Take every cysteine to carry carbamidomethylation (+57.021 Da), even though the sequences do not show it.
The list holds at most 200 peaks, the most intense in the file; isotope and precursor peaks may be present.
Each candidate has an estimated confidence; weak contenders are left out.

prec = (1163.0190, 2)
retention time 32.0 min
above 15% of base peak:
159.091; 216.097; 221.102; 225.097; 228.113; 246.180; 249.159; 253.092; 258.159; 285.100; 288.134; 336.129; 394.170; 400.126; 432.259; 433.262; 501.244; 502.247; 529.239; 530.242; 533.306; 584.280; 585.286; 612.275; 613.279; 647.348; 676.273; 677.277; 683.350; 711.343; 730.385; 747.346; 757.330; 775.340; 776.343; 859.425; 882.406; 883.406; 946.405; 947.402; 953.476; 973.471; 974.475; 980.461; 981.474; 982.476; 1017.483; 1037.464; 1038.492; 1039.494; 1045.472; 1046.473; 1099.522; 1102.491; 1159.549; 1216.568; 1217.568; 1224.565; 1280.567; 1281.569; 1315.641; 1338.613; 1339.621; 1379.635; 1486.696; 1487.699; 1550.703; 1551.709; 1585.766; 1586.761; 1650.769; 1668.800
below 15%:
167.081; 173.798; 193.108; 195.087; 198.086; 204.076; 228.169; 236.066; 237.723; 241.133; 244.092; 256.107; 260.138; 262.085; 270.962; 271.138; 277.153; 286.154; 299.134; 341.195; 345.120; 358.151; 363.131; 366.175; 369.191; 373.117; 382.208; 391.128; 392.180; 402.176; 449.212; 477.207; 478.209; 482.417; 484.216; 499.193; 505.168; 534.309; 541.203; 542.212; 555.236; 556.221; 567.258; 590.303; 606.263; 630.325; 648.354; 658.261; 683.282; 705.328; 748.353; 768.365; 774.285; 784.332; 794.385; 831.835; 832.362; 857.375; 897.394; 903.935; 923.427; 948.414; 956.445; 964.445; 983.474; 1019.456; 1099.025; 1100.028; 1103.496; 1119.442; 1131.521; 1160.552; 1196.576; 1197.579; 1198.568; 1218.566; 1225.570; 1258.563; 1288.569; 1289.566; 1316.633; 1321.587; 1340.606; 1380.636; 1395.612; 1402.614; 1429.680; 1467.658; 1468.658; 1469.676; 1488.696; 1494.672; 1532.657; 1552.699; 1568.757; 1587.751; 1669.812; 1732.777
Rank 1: YIDHM[Oxidation]VGNVGWNEM[Oxidation]NTWVK, probability 0.99
Mods: oxidation on M5 and oxidation on M14
Precursor mass error: -5.1 ppm
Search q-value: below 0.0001
Protein match: 4-hydroxyphenylpyruvate dioxygenase (Fjoh_0729, A5FM06)
Location: 184-202
Protein's organism: Flavobacterium johnsoniae
Residues whose order the peaks leave open: Y1-I2, V18-K19
Fragment annotation:
m/z 246.180: y2
m/z 432.259: y3
m/z 533.306: y4
m/z 647.348: y5
m/z 794.385: y6
m/z 923.427: y7
m/z 1037.464: y8
m/z 612.275: y9++
m/z 1280.567: y10
m/z 1379.635: y11
m/z 747.346: y12++
m/z 1550.703: y13
m/z 277.153: b2
m/z 392.180: b3
m/z 529.239: b4
m/z 676.273: b5
m/z 775.340: b6
m/z 832.362: b7
m/z 946.405: b8
m/z 1045.472: b9
m/z 1102.491: b10
m/z 1288.569: b11
m/z 1402.614: b12
m/z 228.169: y2-H2O
m/z 630.325: y5-NH3
m/z 730.385: y6-CH4SO
m/z 859.425: y7-CH4SO
m/z 973.471: y8-CH4SO
m/z 1019.456: y8-H2O
m/z 1159.549: y9-CH4SO
m/z 1216.568: y10-CH4SO
m/z 1315.641: y11-CH4SO
m/z 1429.680: y12-CH4SO
m/z 1486.696: y13-CH4SO
m/z 1585.766: y14-CH4SO
m/z 658.261: b5-H2O
m/z 711.343: b6-CH4SO
m/z 757.330: b6-H2O
m/z 768.365: b7-CH4SO
m/z 882.406: b8-CH4SO
m/z 981.474: b9-CH4SO
m/z 1038.492: b10-CH4SO
m/z 1338.613: b12-CH4SO
m/z 1467.658: b13-CH4SO
m/z 249.159: a2
m/z 501.244: a4
m/z 1017.483: a9
m/z 271.138: internal VGN
m/z 345.120: internal M[Oxidation]NT-H2O
m/z 358.151: internal GWN
m/z 363.131: internal M[Oxidation]NT
m/z 366.175: internal IDH
m/z 373.117: internal NEM[Oxidation]-H2O
m/z 391.128: internal NEM[Oxidation]
m/z 400.126: internal DHM[Oxidation]
m/z 402.176: internal NTW
m/z 499.193: internal DHM[Oxidation]V
m/z 505.168: internal NEM[Oxidation]N
m/z 159.091: Imm-W
m/z 433.262: y3 iso1
m/z 502.247: a4 iso1
m/z 530.242: b4 iso1
m/z 534.309: y4 iso1
m/z 648.354: y5 iso1
m/z 677.277: b5 iso1
m/z 776.343: b6 iso1
m/z 883.406: b8-CH4SO iso1
m/z 947.402: b8 iso1
m/z 948.414: b8 iso2
m/z 974.475: y8-CH4SO iso1
m/z 982.476: b9-CH4SO iso1
m/z 983.474: b9-CH4SO iso2
m/z 1039.494: b10-CH4SO iso1
m/z 1046.473: b9 iso1
m/z 1103.496: b10 iso1
m/z 1160.552: y9-CH4SO iso1
m/z 1217.568: y10-CH4SO iso1
m/z 1218.566: y10-CH4SO iso2
m/z 1281.569: y10 iso1
m/z 1289.566: b11 iso1
m/z 1316.633: y11-CH4SO iso1
m/z 1339.621: b12-CH4SO iso1
m/z 1380.636: y11 iso1
m/z 1468.658: b13-CH4SO iso1
m/z 1487.699: y13-CH4SO iso1
m/z 1488.696: y13-CH4SO iso2
m/z 1551.709: y13 iso1
m/z 1552.699: y13 iso2
m/z 1586.761: y14-CH4SO iso1
m/z 1587.751: y14-CH4SO iso2

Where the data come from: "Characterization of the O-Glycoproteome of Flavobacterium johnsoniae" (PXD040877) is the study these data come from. The sample under study is from Flavobacterium johnsoniae UW101. Sample conditions: strain: UW101; material: soluble fraction; extract: SDS-PAGE gel bands, trypsin digest. The proteins were cleaved with trypsin. Which instrument? Orbitrap Fusion Lumos.